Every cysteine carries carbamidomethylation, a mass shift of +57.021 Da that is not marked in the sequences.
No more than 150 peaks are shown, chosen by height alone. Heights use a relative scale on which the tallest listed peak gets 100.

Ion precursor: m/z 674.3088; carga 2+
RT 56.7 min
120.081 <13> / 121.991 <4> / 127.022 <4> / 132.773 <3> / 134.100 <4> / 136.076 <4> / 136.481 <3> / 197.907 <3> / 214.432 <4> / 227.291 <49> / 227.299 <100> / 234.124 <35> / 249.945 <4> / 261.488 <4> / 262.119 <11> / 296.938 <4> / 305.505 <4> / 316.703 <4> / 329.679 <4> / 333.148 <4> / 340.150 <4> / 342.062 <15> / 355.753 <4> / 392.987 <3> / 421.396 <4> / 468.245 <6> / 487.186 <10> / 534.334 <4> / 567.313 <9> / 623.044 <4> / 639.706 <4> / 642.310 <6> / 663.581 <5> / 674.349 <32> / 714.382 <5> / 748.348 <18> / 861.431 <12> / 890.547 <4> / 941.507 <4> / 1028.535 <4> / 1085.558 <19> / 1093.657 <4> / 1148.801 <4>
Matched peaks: 748.348 -> y6, 861.431 -> y7, 340.150 -> b3, 487.186 -> b4, 642.310 -> precursor-CH4SO^2
What it could be:
1. [-17.0265]-QEVM[+15.9949]ISDLEER, probability 0.90
Chemical formula: C55H90N14O23S | Theoretical neutral mass: 1346.6024 Da | Share of listed intensity explained: 11% | Cleavages seen: 3 of 10 | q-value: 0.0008

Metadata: The material is from Homo sapiens. The peptides result from digestion with trypsin. Instrument: Orbitrap Exploris 480 (fragmentation by HCD).